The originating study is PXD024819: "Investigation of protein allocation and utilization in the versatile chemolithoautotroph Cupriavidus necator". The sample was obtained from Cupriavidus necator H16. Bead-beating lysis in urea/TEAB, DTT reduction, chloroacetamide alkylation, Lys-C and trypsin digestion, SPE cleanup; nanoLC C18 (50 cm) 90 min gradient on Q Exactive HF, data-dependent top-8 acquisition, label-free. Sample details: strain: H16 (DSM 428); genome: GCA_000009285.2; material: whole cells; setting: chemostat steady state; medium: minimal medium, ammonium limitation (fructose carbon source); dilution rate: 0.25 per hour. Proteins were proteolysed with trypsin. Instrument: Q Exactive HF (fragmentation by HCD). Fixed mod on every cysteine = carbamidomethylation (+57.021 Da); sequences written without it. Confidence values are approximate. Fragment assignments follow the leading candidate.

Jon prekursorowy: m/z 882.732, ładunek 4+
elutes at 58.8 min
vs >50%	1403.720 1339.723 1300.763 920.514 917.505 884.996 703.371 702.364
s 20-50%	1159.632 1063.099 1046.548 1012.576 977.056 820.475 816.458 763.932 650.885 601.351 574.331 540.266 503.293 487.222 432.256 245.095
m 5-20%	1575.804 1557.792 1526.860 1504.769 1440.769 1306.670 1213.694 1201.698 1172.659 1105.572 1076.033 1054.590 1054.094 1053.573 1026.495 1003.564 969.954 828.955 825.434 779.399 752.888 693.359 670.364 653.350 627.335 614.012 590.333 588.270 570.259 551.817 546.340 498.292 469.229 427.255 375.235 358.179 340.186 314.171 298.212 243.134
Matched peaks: 920.51 b(17)^2+, 703.37 y(7), 702.36 y(13)^2+, 1403.72 y(13), 1300.76 b(12), 917.51 y(9), 885.00 b(16)^2+, 1339.72 y(13)-CH4SO, 763.93 b(14)^2+, 574.33 y(6), 1046.55 y(10), 245.10 internal PM(+15.99), 816.46 y(8), 432.26 y(4), 1159.63 y(11), 820.48 b(15)^2+, 650.89 b(12)^2+, 540.27 internal PEIEA, 503.29 y(5), 977.06 b(18)^2+, 601.35 b(11)^2+, 1063.10 b(20)^2+, 487.22 internal PM(+15.99)LE, 1012.58 b(19)^2+, 469.23 internal PEIE, 243.13 internal IE, 1054.59 b(20)-NH3^2+, 358.18 internal PM(+15.99)L, 1201.70 b(11), 752.89 y(14)^2+, 1504.77 y(14), 340.19 internal PEI, 627.34 b(6), 653.35 internal PEIEAI, 670.36 y(13)-CH4SO^2+, 693.36 y(13)-H2O^2+, 427.26 b(4), 551.82 b(10)^2+, 298.21 b(3), 1105.57 y(21)-H2O^2+, 1306.67 y(12), 314.17 internal IEA, 779.40 y(15)-H2O^2+, 1575.80 y(15), 498.29 b(5), 588.27 internal PM(+15.99)LET, 1054.09 b(20)-H2O^2+, 1557.79 y(15)-H2O, 590.33 b(16)^3+, 546.34 internal PHLVV, 1526.86 b(14), 614.01 b(17)^3+, 1440.77 y(14)-CH4SO, 375.24 y(3), 1003.56 b(19)-H2O^2+
Putative peptide: ALIEAEKPHLVVPEIEAIATPM(+15.99)LETLEAAGTVR (very strong)
Modifications: oxidation on M22
Elemental formula: C157H263N39O50S
Calculated monoisotopic mass: 3526.8957 Da
Intensity explained: 95%
Protein: Formate-dependent phosphoribosylglycinamide formyltransferase (purT, Q0KAH8)
Residues: 69-101
Organism: Cupriavidus necator